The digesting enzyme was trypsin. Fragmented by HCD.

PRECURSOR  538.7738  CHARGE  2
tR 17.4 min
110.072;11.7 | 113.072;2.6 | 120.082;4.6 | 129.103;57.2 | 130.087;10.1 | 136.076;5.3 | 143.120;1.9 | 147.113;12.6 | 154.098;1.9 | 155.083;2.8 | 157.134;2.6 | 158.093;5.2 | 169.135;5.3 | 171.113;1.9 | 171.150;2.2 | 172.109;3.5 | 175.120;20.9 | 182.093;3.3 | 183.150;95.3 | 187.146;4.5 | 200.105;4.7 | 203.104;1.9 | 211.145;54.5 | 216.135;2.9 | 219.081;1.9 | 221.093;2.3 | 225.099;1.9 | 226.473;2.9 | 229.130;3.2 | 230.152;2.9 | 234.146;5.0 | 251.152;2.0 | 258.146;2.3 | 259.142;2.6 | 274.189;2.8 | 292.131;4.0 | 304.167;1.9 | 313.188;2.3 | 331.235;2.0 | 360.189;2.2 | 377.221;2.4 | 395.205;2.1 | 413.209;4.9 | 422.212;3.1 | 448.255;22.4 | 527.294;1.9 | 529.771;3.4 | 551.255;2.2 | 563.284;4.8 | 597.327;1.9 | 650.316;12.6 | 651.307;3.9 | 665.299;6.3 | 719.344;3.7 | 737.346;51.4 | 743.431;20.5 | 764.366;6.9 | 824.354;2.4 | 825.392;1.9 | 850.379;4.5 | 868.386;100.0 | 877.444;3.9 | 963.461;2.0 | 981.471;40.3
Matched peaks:
  147.113 y1 +K
  234.146 y2 +S
  422.212 y4 +GM
  551.255 y5 +E
  665.299 y6 +N
  764.366 y7 +V
  877.444 y8 +I
  200.105 b2 +QA
  313.188 b3 +I
  129.103 y1-H2O
  130.087 y1-NH3
  216.135 y2-H2O
  182.093 b2-H2O
  825.392 b8-H2O
  172.109 a2
  529.771 prec-H2O++
Sequences that fit:
* QAIVNEGMSK - high
Mods: none
Calculated mass: 1075.5332 Da
Precursor mass error: -0.1 ppm
Bonds covered: 7 of 9
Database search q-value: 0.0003
Observed mass: 1075.533 Da